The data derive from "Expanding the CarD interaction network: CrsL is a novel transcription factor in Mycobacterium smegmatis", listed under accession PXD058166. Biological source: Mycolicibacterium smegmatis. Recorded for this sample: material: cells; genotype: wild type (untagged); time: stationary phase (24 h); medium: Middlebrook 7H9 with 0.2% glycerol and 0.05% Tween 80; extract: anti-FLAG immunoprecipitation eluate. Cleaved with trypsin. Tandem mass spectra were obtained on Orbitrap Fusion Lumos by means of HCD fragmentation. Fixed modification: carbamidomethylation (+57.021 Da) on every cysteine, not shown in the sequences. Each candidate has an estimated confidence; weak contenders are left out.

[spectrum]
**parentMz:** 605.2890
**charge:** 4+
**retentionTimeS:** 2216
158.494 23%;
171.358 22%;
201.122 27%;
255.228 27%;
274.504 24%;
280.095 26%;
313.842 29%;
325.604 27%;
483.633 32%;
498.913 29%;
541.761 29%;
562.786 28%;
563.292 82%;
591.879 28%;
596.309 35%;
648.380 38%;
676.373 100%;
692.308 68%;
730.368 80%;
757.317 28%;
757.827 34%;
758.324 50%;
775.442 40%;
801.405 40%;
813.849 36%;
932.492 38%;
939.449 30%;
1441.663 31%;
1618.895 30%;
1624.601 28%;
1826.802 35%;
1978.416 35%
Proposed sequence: RGYSVLVEMDADGSHAPEELSR
Probability correct: 90%
Other candidates: nothing close
Modifications: none
Formula: C101H160N30O37S
Precursor error: -0.5 ppm
Bonds covered: 8 of 21
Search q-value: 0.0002
From protein: Polyprenol monophosphomannose synthase (ppm1, A0QZ12)
Residues: 104-125
Neutral mass: 2417.127 Da
Order not shown by the fragments: R1-V5, D10-D12, G13-H15, P17-R22
Fragment matches:
730.368 → y6
801.405 → y7
541.761 → y10^2
692.308 → y13^2
757.827 → y14^2
563.292 → b5
676.373 → b6
775.442 → b7
648.380 → a6
201.122 → int(LS)
758.324 → y14^2 M+1